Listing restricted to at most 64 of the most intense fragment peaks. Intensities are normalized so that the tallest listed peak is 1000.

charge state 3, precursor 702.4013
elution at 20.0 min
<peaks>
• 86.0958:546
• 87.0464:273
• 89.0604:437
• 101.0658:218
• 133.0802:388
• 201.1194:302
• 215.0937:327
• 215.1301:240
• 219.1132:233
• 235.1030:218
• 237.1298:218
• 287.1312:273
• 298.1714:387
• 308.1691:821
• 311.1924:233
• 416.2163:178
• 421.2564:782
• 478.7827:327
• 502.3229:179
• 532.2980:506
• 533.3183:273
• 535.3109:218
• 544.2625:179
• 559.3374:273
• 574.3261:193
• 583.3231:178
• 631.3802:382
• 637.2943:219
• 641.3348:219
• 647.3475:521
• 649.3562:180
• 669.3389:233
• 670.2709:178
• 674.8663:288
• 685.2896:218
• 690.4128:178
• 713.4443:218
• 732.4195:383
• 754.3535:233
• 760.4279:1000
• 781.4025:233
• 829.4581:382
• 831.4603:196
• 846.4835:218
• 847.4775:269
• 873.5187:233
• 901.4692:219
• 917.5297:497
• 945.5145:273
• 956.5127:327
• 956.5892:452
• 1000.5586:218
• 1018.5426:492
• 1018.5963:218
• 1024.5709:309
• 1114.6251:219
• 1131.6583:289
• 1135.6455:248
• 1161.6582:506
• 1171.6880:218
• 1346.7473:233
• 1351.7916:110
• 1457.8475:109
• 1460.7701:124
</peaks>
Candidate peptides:
1. LH(cam)LPEILTLTANTVGGTLGK | 35%
2. (cam)-LHLPEILTLTANTVGGTLGK | 35%
Positional isomers that this scan does not fully resolve.
Labelled peaks, assuming the first: 532.2980 y(6) | 631.3802 y(7) | 732.4195 y(8) | 846.4835 y(9) | 917.5297 y(10) | 1018.5426 y(11) | 1131.6583 y(12) | 308.1691 b(2) | 421.2564 b(3) | 647.3475 b(5) | 760.4279 b(6) | 873.5187 b(7) | 201.1194 y(4)-NH3 2+ | 829.4581 y(9)-NH3 | 1000.5586 y(11)-H2O | 1114.6251 y(12)-NH3 | 956.5892 b(8)-H2O | 478.7827 b(8)-H2O 2+ | 535.3109 b(9)-H2O 2+ | 1457.8475 b(13)-NH3 | 287.1312 internal TAN | 86.0958 immonium L/I

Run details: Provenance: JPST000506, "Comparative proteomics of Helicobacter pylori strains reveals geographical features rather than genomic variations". Conditions of this sample: organism: Helicobacter pylori. Digestion: trypsin.